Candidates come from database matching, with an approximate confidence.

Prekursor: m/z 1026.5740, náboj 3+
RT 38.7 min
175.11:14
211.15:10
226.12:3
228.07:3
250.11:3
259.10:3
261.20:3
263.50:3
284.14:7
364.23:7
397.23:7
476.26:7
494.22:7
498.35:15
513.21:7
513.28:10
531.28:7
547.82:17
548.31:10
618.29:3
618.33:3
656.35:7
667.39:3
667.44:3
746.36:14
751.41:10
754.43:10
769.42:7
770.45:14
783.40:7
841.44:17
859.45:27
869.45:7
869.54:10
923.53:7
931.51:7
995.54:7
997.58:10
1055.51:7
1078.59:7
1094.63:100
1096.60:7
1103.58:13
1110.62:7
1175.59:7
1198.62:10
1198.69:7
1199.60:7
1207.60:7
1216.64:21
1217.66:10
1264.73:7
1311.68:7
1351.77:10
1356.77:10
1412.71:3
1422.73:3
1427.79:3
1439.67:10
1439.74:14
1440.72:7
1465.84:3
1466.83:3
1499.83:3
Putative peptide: ISTQTSQLPFIPLVSNSGLPGAVGNTPLIR
Confidence: fairly confident
PTMs: none
Elemental formula: C138H229N37O42
Intensity explained: 54%
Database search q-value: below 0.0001
Observed mass: 3076.700 Da
Residues whose order the peaks leave open: I1-T5, S6-Q7, P9-F10, P12-N16, G18-L19, G21-A22, G24-T26, P27-R30
Annotated peaks:
175.11:14 [unknown]
211.15:10 [internal-LP]
226.12:3 [internal-PGA]
228.07:3 [unknown]
250.11:3 [unknown]
259.10:3 [internal-NSG]
261.20:3 [unknown]
263.50:3 [unknown]
284.14:7 [unknown]
364.23:7 [unknown]
397.23:7 [unknown]
476.26:7 [unknown]
494.22:7 [unknown]
498.35:15 [y4+]
513.21:7 [unknown]
513.28:10 [b5-H2O+]
531.28:7 [b5+]
547.82:17 [y11++]
548.31:10 [unknown]
618.29:3 [unknown]
618.33:3 [unknown]
656.35:7 [unknown]
667.39:3 [y14-H2O++]
667.44:3 [unknown]
746.36:14 [b7+]
751.41:10 [unknown]
754.43:10 [unknown]
769.42:7 [unknown]
770.45:14 [y7+]
783.40:7 [unknown]
841.44:17 [b8-H2O+]
859.45:27 [b8+]
869.45:7 [unknown]
869.54:10 [y8+]
923.53:7 [y9-NH3+]
931.51:7 [y19++]
995.54:7 [unknown]
997.58:10 [y10+]
1055.51:7 [unknown]
1078.59:7 [unknown]
1094.63:100 [y11+]
1096.60:7 [unknown]
1103.58:13 [b10+]
1110.62:7 [unknown]
1175.59:7 [unknown]
1198.62:10 [unknown]
1198.69:7 [unknown]
1199.60:7 [unknown]
1207.60:7 [unknown]
1216.64:21 [b11+]
1217.66:10 [unknown]
1264.73:7 [y13+]
1311.68:7 [unknown]
1351.77:10 [y14+]
1356.77:10 [unknown]
1412.71:3 [unknown]
1422.73:3 [unknown]
1427.79:3 [unknown]
1439.67:10 [unknown]
1439.74:14 [unknown]
1440.72:7 [unknown]
1465.84:3 [unknown]
1466.83:3 [unknown]
1499.83:3 [unknown]

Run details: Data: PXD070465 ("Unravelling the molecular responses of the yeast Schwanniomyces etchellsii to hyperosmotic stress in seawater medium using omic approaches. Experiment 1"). Sample conditions: organism: Schwanniomyces etchellsii; strain: CECT 11406; material: yeast cells. Peptides were produced with trypsin as the protease. The instrument was TripleTOF 6600+.